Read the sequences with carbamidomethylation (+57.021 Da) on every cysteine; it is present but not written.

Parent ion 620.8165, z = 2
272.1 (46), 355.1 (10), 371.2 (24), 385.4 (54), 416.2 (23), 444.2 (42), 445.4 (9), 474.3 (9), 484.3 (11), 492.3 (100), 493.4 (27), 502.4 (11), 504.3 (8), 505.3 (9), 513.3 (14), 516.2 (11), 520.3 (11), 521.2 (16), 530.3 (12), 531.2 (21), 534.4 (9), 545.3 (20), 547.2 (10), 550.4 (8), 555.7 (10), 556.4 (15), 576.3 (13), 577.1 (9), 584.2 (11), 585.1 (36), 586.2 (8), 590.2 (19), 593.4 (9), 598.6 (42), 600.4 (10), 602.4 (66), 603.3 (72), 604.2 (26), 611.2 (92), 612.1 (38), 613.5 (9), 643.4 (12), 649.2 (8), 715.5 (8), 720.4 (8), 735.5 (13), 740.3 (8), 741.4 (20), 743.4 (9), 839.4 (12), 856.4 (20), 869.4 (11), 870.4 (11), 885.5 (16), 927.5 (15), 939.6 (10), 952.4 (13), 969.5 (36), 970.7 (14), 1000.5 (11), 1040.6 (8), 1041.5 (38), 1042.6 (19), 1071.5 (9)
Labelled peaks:
y2 +PR: 272.1
y3 +L: 385.4
y4 +V: 484.3
y5 +E: 613.5
y6 +Q: 741.4
y7 +E: 870.4
y8 +G: 927.5
y9 +N: 1041.5
b4: 371.2
b8: 856.4
b9 +L: 969.5
b7-NH3: 740.3
b8-NH3: 839.4
b9-NH3: 952.4
b9 13C: 970.7
y9 13C: 1042.6
Putative peptide: AQNGEQEVLPR
Probability: 99%
Modified residues: none; Calculated mass: 1239.6208 Da; Intensity explained: 26%; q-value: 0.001; From protein: Protease DO family protein (MXAN_0934, Q1DDS8); Location: 397-407

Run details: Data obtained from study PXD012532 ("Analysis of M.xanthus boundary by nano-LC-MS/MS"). Sample organism: Myxococcus xanthus DK 1622. Sample conditions: strain: DK1622; material: colony cells from interaction zone; medium: CTT agar (1.5%); pairing: wild type with wild type (non-boundary); genotype: wild type. Cleavage enzyme: trypsin. Mass spectrometer: LTQ Orbitrap Velos. Fragmentation method: CID. Fragment masses are of low resolution, good to about 0.5 m/z.